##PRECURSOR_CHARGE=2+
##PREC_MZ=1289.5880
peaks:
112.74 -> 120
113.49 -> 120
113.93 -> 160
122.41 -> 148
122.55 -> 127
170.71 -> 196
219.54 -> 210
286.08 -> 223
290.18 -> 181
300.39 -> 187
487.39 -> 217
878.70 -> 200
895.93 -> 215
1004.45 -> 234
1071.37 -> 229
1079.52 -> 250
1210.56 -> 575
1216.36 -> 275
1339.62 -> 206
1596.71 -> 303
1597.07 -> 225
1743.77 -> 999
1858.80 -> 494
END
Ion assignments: y16 = 1743.77, y12 = 1210.56, y17 = 1858.80, y15 = 1596.71, y11 = 1079.52, y13 = 1339.62
Peptide matches:
- LC(cam)YVALDFEQEMAT(fo)AASSSSLEK [very low]
- LC(cam)YVALDFEQEMATAASSSS(fo)LEK [very low]
- LC(cam)YVALDFEQEMATAAS(fo)SSSLEK [very low]
- LC(cam)YVALDFEQEMATAASS(fo)SSLEK [very low]
The fragments leave the site open.

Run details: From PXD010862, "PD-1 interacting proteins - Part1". Sample species: Mus musculus. Recorded for this sample: material: CD4+ effector T cells; extract: Strep-Tactin affinity purification of PD-1 complexes. Cleaved with trypsin. The mass spectrometer was Orbitrap Fusion Lumos. The peak lists were processed by MaxQuant, which moves fragments of known charge to their 1+ m/z.